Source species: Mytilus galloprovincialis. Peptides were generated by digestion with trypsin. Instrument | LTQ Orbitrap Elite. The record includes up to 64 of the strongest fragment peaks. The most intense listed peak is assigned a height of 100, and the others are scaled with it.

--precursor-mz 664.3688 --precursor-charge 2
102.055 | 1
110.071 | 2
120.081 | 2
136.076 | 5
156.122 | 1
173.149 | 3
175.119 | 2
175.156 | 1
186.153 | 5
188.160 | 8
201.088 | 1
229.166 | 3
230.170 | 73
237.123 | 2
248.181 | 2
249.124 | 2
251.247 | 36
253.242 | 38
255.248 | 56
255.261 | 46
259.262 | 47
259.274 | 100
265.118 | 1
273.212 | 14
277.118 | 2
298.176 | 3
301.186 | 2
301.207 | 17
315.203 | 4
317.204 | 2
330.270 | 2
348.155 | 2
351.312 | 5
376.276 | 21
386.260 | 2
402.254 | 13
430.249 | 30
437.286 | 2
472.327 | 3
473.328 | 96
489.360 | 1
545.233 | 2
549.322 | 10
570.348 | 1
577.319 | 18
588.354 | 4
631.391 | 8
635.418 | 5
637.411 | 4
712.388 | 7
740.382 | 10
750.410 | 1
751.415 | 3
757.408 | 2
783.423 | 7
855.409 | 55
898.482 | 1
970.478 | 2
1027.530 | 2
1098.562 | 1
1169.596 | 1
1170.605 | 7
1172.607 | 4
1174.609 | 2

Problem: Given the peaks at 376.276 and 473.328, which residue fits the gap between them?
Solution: It works out to 97.052, which fits proline (P) (residue mass 97.053).

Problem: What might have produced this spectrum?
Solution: [+229.1629]-AEFYDPK[+229.1629]
Estimated confidence: 0.99

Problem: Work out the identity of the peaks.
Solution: y1 (376.276), y2 (473.328), y3 (588.354), y4 (751.415), y5 (898.482), y6 (1027.530), b1 (301.207), b2 (430.249), b3 (577.319), b4 (740.382), b5 (855.409), y3-H2O (570.348), a1 (273.212), a2 (402.254), a3 (549.322), a4 (712.388), imm(E) (102.055), imm(F) (120.081), imm(Y) (136.076), cleaved tag (230.170)

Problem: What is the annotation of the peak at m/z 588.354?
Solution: At m/z 588.354 the ion is y3, which denotes the last 3 residues (DPK), charge 1+.

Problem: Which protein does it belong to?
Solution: alpha-L-fucosidase (MGAL_10B088636, A0A8B6GCL5), residues 99 to 105 (shared; other genes: 1).